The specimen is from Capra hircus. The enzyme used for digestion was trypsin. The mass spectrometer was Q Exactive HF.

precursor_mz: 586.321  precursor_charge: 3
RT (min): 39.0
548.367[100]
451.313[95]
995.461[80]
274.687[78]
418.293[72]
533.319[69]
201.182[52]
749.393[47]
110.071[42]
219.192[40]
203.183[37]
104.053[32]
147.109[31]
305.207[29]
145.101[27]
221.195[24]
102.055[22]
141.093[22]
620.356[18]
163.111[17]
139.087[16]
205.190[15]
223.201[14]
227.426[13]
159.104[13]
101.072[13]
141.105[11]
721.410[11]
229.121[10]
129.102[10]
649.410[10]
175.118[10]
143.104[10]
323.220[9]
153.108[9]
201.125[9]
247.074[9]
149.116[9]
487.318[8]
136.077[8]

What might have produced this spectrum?
* [+304.2054]-LDSEMDITPK[+304.2054] [confident]

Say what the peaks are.
| m/z | ion |
|---|---|
| 102.055 | imm. E |
| 104.053 | imm. M |
| 247.074 | internal MD |
| 274.687 | y2²⁺ |
| 418.293 | b1 |
| 451.313 | y1 |
| 533.319 | b2 |
| 548.367 | y2 |
| 620.356 | b3 |
| 649.410 | y3 |
| 749.393 | b4 |
| 995.461 | b6 |

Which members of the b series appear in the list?
b1, b2, b3, b4 and b6.

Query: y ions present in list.
y1, y2 and y3.